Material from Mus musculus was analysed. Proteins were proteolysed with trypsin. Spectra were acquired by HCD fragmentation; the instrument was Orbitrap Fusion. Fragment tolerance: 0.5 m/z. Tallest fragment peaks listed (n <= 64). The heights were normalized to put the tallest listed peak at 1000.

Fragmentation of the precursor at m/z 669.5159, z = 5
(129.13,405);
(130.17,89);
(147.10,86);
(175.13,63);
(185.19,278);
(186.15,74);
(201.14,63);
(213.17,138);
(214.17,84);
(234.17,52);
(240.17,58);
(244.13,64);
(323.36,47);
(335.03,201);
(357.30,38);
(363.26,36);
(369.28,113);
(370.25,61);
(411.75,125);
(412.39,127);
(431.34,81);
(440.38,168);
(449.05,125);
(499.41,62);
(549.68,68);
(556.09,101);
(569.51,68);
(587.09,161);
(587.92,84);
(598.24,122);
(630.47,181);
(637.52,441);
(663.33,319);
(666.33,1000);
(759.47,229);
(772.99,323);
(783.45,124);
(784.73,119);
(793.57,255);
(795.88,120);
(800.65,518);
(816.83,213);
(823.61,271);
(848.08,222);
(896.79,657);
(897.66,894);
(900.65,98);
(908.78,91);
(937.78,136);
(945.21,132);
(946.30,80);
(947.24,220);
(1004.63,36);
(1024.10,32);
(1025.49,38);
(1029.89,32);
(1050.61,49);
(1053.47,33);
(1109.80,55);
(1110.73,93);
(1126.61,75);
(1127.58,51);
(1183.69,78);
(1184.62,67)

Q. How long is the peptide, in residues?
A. It has 29 residues.

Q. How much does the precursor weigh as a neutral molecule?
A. Taking the proton mass 1.00728 off the m/z and then multiplying by 5 gives 3342.543 Da.

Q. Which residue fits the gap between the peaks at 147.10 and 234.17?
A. Spacing 87.07 -> serine (S), residue mass 87.03.

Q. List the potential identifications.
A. KQGEDNSHTQDTEDLEKDTREELPVNTSK
Probability correct: 99%

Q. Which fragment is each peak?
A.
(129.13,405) y1-H2O or b2++;
(130.17,89) ?;
(147.10,86) y1;
(175.13,63) ?;
(185.19,278) ?;
(186.15,74) ?;
(201.14,63) ?;
(213.17,138) ?;
(214.17,84) ?;
(234.17,52) y2;
(240.17,58) b2-NH3;
(244.13,64) ?;
(323.36,47) y6++;
(335.03,201) y3;
(357.30,38) ?;
(363.26,36) ?;
(369.28,113) ?;
(370.25,61) ?;
(411.75,125) ?;
(412.39,127) ?;
(431.34,81) y4-H2O;
(440.38,168) ?;
(449.05,125) y4 or b8++;
(499.41,62) b9++;
(549.68,68) ?;
(556.09,101) ?;
(569.51,68) ?;
(587.09,161) y10++ or y15+++;
(587.92,84) ?;
(598.24,122) ?;
(630.47,181) ?;
(637.52,441) y11++;
(663.33,319) ?;
(666.33,1000) ?;
(759.47,229) ?;
(772.99,323) ?;
(783.45,124) ?;
(784.73,119) ?;
(793.57,255) b14++;
(795.88,120) ?;
(800.65,518) ?;
(816.83,213) y21+++;
(823.61,271) y14++;
(848.08,222) ?;
(896.79,657) ?;
(897.66,894) ?;
(900.65,98) b23+++;
(908.78,91) ?;
(937.78,136) y16++;
(945.21,132) ?;
(946.30,80) ?;
(947.24,220) ?;
(1004.63,36) ?;
(1024.10,32) ?;
(1025.49,38) ?;
(1029.89,32) y27+++;
(1050.61,49) ?;
(1053.47,33) ?;
(1109.80,55) ?;
(1110.73,93) ?;
(1126.61,75) ?;
(1127.58,51) ?;
(1183.69,78) ?;
(1184.62,67) ?